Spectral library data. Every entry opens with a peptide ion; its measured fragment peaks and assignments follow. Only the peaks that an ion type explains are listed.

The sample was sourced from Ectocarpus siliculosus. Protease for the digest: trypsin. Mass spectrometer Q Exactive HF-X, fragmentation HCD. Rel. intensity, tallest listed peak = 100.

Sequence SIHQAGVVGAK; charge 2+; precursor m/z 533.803
m/z 84.0812: 13 "imm K-NH3",
m/z 86.0969: 20 "imm L/I",
m/z 110.0715: 56 "imm H",
m/z 129.1023: 45 "y1-H2O",
m/z 130.0864: 16 "y1-NH3",
m/z 147.1129: 35 "y1",
m/z 173.1285: 37 "a2",
m/z 275.1702: 20 "y3",
m/z 320.1697: 16 "b3-H2O",
m/z 338.1828: 29 "b3",
m/z 374.2375: 14 "y4",
m/z 416.2230: 12 "b9-H2O++",
m/z 433.7450: 100 "y9++",
m/z 530.3271: 11 "y6",
m/z 601.3654: 28 "y7",
m/z 693.3618: 11 "b7",
m/z 712.3997: 12 "y8-NH3",
m/z 729.4225: 24 "y8",
m/z 866.4757: 11 "y9"
Confidence: 99%

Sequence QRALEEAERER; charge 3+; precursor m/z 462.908
m/z 102.0555: 35 "imm E",
m/z 112.0876: 21 "imm R-NH3",
m/z 175.1206: 71 "y1",
m/z 230.6354: 28 "y3++",
m/z 330.6746: 73 "y5++",
m/z 395.1964: 54 "y6++",
m/z 443.2318: 20 "y3-NH3",
m/z 456.9047: 79 "precursor-H2O+++",
m/z 457.2353: 100 "precursor-NH3+++",
m/z 459.7165: 25 "y7++",
m/z 469.2879: 16 "b4",
m/z 516.2607: 16 "y8++",
m/z 551.7784: 60 "y9++",
m/z 572.2767: 22 "y4-NH3",
m/z 598.3286: 32 "b5",
m/z 606.8024: 18 "b10++",
m/z 643.3127: 22 "y5-NH3",
m/z 727.3737: 27 "b6"
Confidence: 99%

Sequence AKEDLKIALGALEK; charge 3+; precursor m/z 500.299
m/z 129.1025: 100 "y1-H2O",
m/z 130.0867: 12 "y1-NH3",
m/z 147.1130: 17 "y1",
m/z 200.1395: 10 "b2",
m/z 258.1436: 6 "y2-H2O",
m/z 276.1548: 7 "y2",
m/z 444.2089: 8 "b4",
m/z 517.2975: 16 "y5",
m/z 557.2939: 7 "b5",
m/z 630.3842: 13 "y6",
m/z 650.3792: 6 "y12++",
m/z 685.3900: 13 "b6",
m/z 701.4210: 24 "y7",
m/z 814.5055: 10 "y8"
Confidence: 99%

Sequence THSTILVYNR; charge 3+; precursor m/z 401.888
m/z 86.0970: 100 "imm L/I",
m/z 110.0717: 15 "imm H",
m/z 136.0759: 13 "imm Y",
m/z 158.0926: 4 "y1-NH3",
m/z 175.1196: 26 "y1",
m/z 239.1139: 7 "b2",
m/z 289.1647: 4 "y2",
m/z 409.1829: 7 "b4-H2O",
m/z 427.1936: 4 "b4",
m/z 452.2249: 18 "y3",
m/z 512.2830: 7 "a5",
m/z 522.2661: 7 "b5-H2O",
m/z 540.2762: 6 "b5",
m/z 551.2937: 12 "y4"
Confidence: 99%

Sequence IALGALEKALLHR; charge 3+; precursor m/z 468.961
m/z 157.1334: 100 "a2",
m/z 175.1189: 41 "y1",
m/z 185.1282: 79 "b2",
m/z 242.1498: 48 "internal ALG",
m/z 312.1760: 19 "y2",
m/z 313.1848: 19 "internal ALGA",
m/z 425.2610: 22 "y3",
m/z 426.2714: 35 "b5",
m/z 490.3063: 18 "y8++",
m/z 525.8233: 17 "y9++",
m/z 538.3451: 22 "y4",
m/z 554.3355: 82 "y10++",
m/z 609.3815: 48 "y5",
m/z 610.8763: 95 "y11++",
m/z 646.3951: 83 "y12++",
m/z 737.4769: 34 "y6",
m/z 866.5185: 32 "y7",
m/z 979.6077: 13 "y8"
Confidence: 99%